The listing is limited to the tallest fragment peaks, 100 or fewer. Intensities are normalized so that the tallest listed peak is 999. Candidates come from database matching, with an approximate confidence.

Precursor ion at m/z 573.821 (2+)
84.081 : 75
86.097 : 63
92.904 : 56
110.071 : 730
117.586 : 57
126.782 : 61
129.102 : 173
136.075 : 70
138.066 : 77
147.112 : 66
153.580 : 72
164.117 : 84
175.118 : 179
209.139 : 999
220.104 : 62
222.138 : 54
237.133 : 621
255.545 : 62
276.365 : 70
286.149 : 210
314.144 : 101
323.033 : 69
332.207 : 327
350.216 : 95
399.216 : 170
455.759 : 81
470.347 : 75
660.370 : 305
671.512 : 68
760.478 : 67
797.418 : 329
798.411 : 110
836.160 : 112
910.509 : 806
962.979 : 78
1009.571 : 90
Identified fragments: 175.118 y1 +R | 660.370 y6 | 797.418 y7 +H | 399.216 y7(2+) | 910.509 y8 +L | 455.759 y8(2+) | 1009.571 y9 +V | 237.133 b2 +HV | 350.216 b3 +L | 332.207 b3-H2O | 209.139 a2 | 86.097 Imm-L/I | 110.071 Imm-H
Leading candidate: HVLHGEVVTR
Probability correct: 99%
Alternative assignments: none close
Matched intensity: 71%
Bonds covered: 5 of 9
Protein match: Ferredoxin, 2Fe-2S (NITMOv2_1137, A0A0K2G9D9)
Taxon: Nitrospira moscoviensis
Precursor neutral mass: 1145.627 Da

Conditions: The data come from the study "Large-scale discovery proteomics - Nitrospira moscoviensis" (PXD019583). This one is from Nitrospira moscoviensis. Conditions of this sample: run type: fraction series; strain: M-1; genome: NZ_CP011801.1; material: cells; medium: NOB mineral salts medium with nitrite; setting: membrane bioreactor, steady state; extract: soluble protein fraction, high pH reversed-phase fractionated; fraction: high pH fraction 3. The proteins were cleaved with trypsin. The data come from Q Exactive.